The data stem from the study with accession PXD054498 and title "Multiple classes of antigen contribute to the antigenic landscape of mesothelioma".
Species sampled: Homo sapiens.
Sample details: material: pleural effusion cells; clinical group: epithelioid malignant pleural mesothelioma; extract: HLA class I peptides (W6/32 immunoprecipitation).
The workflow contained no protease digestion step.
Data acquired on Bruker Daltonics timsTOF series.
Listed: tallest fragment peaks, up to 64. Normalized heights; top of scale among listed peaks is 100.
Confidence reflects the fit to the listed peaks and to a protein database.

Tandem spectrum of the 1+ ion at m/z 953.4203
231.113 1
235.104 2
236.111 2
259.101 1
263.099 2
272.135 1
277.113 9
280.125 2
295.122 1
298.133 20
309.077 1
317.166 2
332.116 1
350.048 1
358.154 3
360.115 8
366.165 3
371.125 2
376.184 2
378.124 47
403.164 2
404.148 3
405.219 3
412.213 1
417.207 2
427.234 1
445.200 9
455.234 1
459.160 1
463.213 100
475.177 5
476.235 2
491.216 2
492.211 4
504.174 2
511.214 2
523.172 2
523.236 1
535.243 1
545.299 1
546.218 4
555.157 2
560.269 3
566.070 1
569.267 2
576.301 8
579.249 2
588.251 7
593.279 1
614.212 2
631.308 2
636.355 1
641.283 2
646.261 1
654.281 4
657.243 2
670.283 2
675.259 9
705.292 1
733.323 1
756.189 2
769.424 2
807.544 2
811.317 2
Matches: {"DFDIPAEF": "confident"}
PTMs: none | Error: -5.0 ppm | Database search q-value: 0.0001 | Protein match: Chloride intracellular channel protein 2 (CLIC2, O15247) | Measured neutral mass: 952.413 Da
Fragment annotation: 295.122 y2+ | 366.165 y3+ | 463.213 y4+ | 576.301 y5+ | 263.099 b2+ | 378.124 b3+ | 491.216 b4+ | 588.251 b5+ | 277.113 y2-H2O+ | 445.200 y4-H2O+ | 641.283 b6-H2O+ | 235.104 a2+ | 560.269 a5+ | 280.125 int PAE-H2O | 298.133 int PAE | 376.184 int FDI